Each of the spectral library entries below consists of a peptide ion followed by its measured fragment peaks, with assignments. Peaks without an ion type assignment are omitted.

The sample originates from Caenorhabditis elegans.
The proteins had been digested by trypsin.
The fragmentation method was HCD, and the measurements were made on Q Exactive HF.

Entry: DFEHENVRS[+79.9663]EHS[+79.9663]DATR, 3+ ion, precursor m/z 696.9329
175.1197 26 y1
235.1084 100 a2
263.1028 26 b2
347.2051 41 y3
462.2351 8 y4
514.2347 6 b8 2+
529.2040 10 b4
531.2528 8 y5-H3PO4
537.2221 6 int. NVRS[+79.9663]
548.7446 6 b9-H3PO4 2+
613.2649 8 b10-H3PO4 2+
659.2626 7 y10 2+
664.2753 72 p-H3PO4 3+
668.3069 10 y6-H3PO4
731.8132 7 y12-H3PO4 2+
765.2949 8 b12-H3PO4 2+
800.3387 22 y13-H3PO4 2+
Estimated probability: 0.99

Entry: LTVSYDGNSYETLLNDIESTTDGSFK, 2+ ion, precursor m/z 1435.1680
197.1289 12 b2-H2O
294.1795 13 y2
296.1968 15 b3-H2O
383.2296 13 b4-H2O
438.2339 51 y4
654.3077 24 y6
755.3587 21 y7
842.3875 70 y8
971.4266 64 y9
1084.5175 23 y10
1199.5370 13 y11
1313.5796 100 y12
1426.6677 70 y13
1539.7469 41 y14
1640.7867 50 y15
1769.8279 39 y16
2191.0110 14 y20
Estimated probability: 0.99

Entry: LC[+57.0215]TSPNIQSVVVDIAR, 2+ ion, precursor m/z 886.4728
175.1187 10 y1
212.1031 19 int. PN
246.1268 6 a2
274.1230 54 b2
325.1879 11 int. PNI
359.2404 34 y3
375.1666 7 b3
444.1916 20 b4-H2O
474.2668 8 y4
573.3344 13 y5
655.8681 40 y12 2+
672.4070 23 y6
771.4612 8 y7
858.4990 44 y8
986.5693 53 y9
1099.6479 12 y10
1310.7401 100 y12
1397.7682 24 y13
1498.8237 27 y14
Estimated probability: 0.99

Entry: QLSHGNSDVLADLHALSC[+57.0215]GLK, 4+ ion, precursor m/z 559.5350
157.1337 12 int. LA-CO
185.1291 19 int. LA
185.1647 49 int. VL-CO
213.1593 13 int. VL
214.1556 14 a2
224.6196 10 b4-H2O 2+
225.0980 10 int. SH
251.1499 11 int. LH
300.1544 36 int. LAD
302.1362 11 int. SDV
310.1502 10 b6-H2O 2+
317.2203 10 y3
411.1801 36 b8-H2O 2+
411.6750 10 b8-NH3 2+
437.2137 16 int. ADLH
443.2343 82 y8 2+
449.2128 10 b4-NH3
460.7161 10 b9-H2O 2+
477.2491 11 y4
499.7773 51 y9 2+
506.2345 10 b5-NH3
557.2863 10 y10 2+
564.2806 33 y5
592.8086 71 y11 2+
620.2822 39 b6-NH3
649.3516 75 y12 2+
677.3635 32 y6
748.3978 100 y7
821.3568 32 b8-H2O
822.3354 94 b8-NH3
839.3658 11 b8
885.4584 66 y8
921.4131 16 b9-NH3
Estimated probability: 0.99